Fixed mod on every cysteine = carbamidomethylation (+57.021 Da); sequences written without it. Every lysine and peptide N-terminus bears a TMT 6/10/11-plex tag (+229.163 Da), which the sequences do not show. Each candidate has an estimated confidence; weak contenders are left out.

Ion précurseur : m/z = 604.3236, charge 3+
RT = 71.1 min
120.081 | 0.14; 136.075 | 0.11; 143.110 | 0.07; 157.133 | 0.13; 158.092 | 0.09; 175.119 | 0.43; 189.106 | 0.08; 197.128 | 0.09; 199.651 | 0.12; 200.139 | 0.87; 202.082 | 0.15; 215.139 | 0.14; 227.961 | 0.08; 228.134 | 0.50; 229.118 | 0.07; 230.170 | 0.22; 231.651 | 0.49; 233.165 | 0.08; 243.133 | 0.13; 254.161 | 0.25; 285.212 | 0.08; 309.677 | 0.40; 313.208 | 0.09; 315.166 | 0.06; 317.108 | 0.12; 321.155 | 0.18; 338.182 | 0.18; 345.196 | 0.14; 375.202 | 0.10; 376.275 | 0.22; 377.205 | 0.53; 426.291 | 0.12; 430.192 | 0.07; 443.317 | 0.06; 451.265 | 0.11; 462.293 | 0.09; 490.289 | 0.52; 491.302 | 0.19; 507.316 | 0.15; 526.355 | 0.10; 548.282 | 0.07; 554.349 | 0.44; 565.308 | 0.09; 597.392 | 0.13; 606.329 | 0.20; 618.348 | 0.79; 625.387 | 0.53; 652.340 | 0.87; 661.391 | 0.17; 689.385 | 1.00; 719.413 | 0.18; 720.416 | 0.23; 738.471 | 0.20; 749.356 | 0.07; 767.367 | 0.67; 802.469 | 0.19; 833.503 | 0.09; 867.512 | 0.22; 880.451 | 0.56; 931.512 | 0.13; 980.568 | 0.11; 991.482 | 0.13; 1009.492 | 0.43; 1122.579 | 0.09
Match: M[+15.9949]IQALELDSNLYR
Estimated probability: 99%
Modifications: oxidation on M1 | Calculated monoisotopic mass: 1809.9498 Da | Matched intensity: 74% | Cleavages seen: 12 of 12 | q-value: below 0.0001 | Order taken from the database: none
Peak assignments:
120.081 | 0.14 ?; 136.075 | 0.11 Imm-Y; 143.110 | 0.07 ?; 157.133 | 0.13 ?; 158.092 | 0.09 y1-NH3; 175.119 | 0.43 y1; 189.106 | 0.08 ?; 197.128 | 0.09 ?; 199.651 | 0.12 ?; 200.139 | 0.87 int. NL-CO; 202.082 | 0.15 int. SN; 215.139 | 0.14 int. LE-CO; 227.961 | 0.08 ?; 228.134 | 0.50 int. NL; 229.118 | 0.07 int. LD; 230.170 | 0.22 whole tag; 231.651 | 0.49 ?; 233.165 | 0.08 ?; 243.133 | 0.13 int. LE; 254.161 | 0.25 ?; 285.212 | 0.08 ?; 309.677 | 0.40 ?; 313.208 | 0.09 ?; 315.166 | 0.06 int. SNL; 317.108 | 0.12 int. DSN; 321.155 | 0.18 y2-NH3; 338.182 | 0.18 y2; 345.196 | 0.14 ?; 375.202 | 0.10 ?; 376.275 | 0.22 ?; 377.205 | 0.53 b1; 426.291 | 0.12 b2-CH4SO; 430.192 | 0.07 int. LDSN; 443.317 | 0.06 ?; 451.265 | 0.11 y3; 462.293 | 0.09 a2; 490.289 | 0.52 b2; 491.302 | 0.19 ?; 507.316 | 0.15 ?; 526.355 | 0.10 ?; 548.282 | 0.07 y4-NH3; 554.349 | 0.44 b3-CH4SO; 565.308 | 0.09 y4; 597.392 | 0.13 ?; 606.329 | 0.20 ?; 618.348 | 0.79 b3; 625.387 | 0.53 b4-CH4SO; 652.340 | 0.87 y5; 661.391 | 0.17 a4; 689.385 | 1.00 b4; 719.413 | 0.18 ?; 720.416 | 0.23 ?; 738.471 | 0.20 b5-CH4SO; 749.356 | 0.07 y6-H2O; 767.367 | 0.67 y6; 802.469 | 0.19 b5; 833.503 | 0.09 ?; 867.512 | 0.22 b6-CH4SO; 880.451 | 0.56 y7; 931.512 | 0.13 b6; 980.568 | 0.11 ?; 991.482 | 0.13 y8-H2O; 1009.492 | 0.43 y8; 1122.579 | 0.09 y9

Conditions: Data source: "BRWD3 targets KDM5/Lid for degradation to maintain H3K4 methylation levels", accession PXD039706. The analysed material came from Drosophila melanogaster. Conditions of this sample: material: embryos; time: 18-24 h after egg laying; extract: anti-HA immunoprecipitation; mixed conditions: BRWD3-HA IP and Oregon-R control IP, 3 replicates each. Protease used: trypsin. MS2 spectra: HCD, acquired on Orbitrap Fusion.